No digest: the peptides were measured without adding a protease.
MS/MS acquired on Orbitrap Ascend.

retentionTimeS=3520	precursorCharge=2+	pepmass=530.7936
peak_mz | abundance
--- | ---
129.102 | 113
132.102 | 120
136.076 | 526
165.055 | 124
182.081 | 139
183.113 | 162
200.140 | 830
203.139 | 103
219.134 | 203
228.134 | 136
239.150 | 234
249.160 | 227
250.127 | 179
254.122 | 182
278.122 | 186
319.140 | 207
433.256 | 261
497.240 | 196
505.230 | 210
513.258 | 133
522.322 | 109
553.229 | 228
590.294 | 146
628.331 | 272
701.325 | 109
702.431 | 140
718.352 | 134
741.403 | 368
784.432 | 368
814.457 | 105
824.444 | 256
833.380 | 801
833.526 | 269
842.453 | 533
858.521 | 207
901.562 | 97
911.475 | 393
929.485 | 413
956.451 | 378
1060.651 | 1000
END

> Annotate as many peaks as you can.
132.102 y1 +L
219.134 y2 +S
628.331 y6
784.432 y7 +R
433.256 b3 +YLR
741.403 b6 +PPN
842.453 b7 +T
929.485 b8 +S
824.444 b7-H2O
911.475 b8-H2O
249.160 a2
814.457 a7
497.240 internal PPNTS
136.076 imm. Y

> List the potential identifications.
YLRPPNTSL [confident, 99%]

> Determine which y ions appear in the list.
y1, y2, y6 and y7.

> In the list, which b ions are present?
b3, b6, b7 and b8.